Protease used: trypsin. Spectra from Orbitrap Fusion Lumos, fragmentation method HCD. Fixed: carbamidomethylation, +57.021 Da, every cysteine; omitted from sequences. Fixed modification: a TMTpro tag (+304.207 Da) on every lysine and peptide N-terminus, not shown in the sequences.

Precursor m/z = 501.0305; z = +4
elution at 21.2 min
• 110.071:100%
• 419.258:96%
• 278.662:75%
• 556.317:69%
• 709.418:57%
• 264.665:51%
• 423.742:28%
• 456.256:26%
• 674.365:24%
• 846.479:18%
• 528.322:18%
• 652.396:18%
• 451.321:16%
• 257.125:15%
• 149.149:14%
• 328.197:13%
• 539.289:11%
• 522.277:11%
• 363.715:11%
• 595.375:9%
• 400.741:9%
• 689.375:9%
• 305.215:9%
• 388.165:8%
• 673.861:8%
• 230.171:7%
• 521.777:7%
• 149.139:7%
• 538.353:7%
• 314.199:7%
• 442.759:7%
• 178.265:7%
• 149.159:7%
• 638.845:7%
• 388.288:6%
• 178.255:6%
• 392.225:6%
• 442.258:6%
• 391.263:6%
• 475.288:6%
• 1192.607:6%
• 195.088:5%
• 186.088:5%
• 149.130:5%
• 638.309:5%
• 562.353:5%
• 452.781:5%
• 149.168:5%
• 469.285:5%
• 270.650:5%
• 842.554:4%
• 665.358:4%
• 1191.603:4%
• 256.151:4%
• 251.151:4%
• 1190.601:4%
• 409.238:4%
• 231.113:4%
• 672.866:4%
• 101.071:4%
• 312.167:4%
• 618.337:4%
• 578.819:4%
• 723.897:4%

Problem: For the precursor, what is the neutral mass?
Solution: Evaluating 4 × (m/z − 1.00728) gives 2000.093 Da.

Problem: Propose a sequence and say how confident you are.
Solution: NHVAGQMLHGGGSK
Probability: 99%

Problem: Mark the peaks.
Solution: 110.071 imm H, 419.258 b1, 278.662 b2++, 556.317 b2, 709.418 y5, 423.742 y6++, 456.256 b6++, 846.479 y6, 528.322 a2, 652.396 y4, 451.321 y1, 257.125 int AGQ, 328.197 b3++, 539.289 b2-NH3, 363.715 b4++, 595.375 y3, 305.215 intact tag, 388.165 int AGQM, 673.861 y11++, 521.777 b7++, 538.353 y2, 392.225 b5++, 391.263 a1, 195.088 int HG, 186.088 int GQ, 251.151 int LH, 101.071 imm Q

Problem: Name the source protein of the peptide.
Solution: Carnitine O-acetyltransferase (Crat, P47934), residues 302 to 315.

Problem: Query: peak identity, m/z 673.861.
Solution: At m/z 673.861 the ion is y11++, which denotes the last 11 residues (AGQMLHGGGSK), charge 2+.

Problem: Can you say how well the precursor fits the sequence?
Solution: Theory gives m/z 501.0291; the error is then +2.9 ppm.

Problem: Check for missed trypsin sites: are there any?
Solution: No missed cleavages.